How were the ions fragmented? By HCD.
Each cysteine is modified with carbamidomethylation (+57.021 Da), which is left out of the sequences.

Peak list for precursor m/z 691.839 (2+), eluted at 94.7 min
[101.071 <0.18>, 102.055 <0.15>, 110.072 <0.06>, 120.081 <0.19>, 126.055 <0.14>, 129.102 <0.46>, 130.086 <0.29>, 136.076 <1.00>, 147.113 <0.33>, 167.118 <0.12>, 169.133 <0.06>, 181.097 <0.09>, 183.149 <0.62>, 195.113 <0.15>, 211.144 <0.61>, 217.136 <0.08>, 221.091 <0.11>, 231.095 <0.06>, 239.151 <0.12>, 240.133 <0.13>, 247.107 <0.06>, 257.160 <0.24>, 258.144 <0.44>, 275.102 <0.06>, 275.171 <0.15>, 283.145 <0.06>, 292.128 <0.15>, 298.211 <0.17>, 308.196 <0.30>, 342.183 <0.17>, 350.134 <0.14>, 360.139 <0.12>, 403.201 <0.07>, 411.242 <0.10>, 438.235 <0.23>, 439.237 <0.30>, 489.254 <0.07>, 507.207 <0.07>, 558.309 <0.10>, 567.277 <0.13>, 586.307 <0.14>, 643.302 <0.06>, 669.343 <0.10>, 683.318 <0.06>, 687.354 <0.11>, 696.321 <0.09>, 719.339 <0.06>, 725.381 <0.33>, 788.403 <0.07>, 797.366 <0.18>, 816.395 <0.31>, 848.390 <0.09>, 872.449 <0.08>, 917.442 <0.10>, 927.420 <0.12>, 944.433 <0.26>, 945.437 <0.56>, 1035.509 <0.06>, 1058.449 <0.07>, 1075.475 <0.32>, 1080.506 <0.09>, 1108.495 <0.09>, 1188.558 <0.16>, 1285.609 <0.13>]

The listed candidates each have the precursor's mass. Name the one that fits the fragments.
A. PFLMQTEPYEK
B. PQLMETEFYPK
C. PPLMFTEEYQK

Answer: C
In terms of matched b and y ions, the counts are 4 for A, 3 for B and 18 for C.

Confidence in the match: 0.99
Assigned peaks: [(147.11, "y1 +K"), (275.17, "y2 +Q"), (438.24, "y3 +Y"), (567.28, "y4 +E"), (696.32, "y5 +E"), (797.37, "y6 +T"), (944.43, "y7 +F"), (1075.48, "y8 +M"), (1188.56, "y9 +L"), (1285.61, "y10 +P"), (195.11, "b2 +PP"), (308.20, "b3 +L"), (439.24, "b4 +M"), (586.31, "b5 +F"), (687.35, "b6 +T"), (816.40, "b7 +E"), (945.44, "b8 +E"), (1108.50, "b9 +Y"), (129.10, "y1-H2O"), (130.09, "y1-NH3"), (257.16, "y2-H2O"), (258.14, "y2-NH3"), (1058.45, "y8-NH3"), (669.34, "b6-H2O"), (927.42, "b8-H2O"), (167.12, "a2"), (411.24, "a4"), (558.31, "a5"), (788.40, "a7"), (917.44, "a8"), (1080.51, "a9"), (683.32, "p-NH3 2+"), (183.15, "internal PL-CO"), (211.14, "internal PL"), (231.10, "internal TE"), (292.13, "internal YQ"), (342.18, "internal PLM"), (360.14, "internal TEE"), (489.25, "internal PLMF"), (507.21, "internal FTEE"), (719.34, "internal PLMFTE"), (101.07, "Imm-Q"), (102.06, "Imm-E"), (120.08, "Imm-F"), (136.08, "Imm-Y")]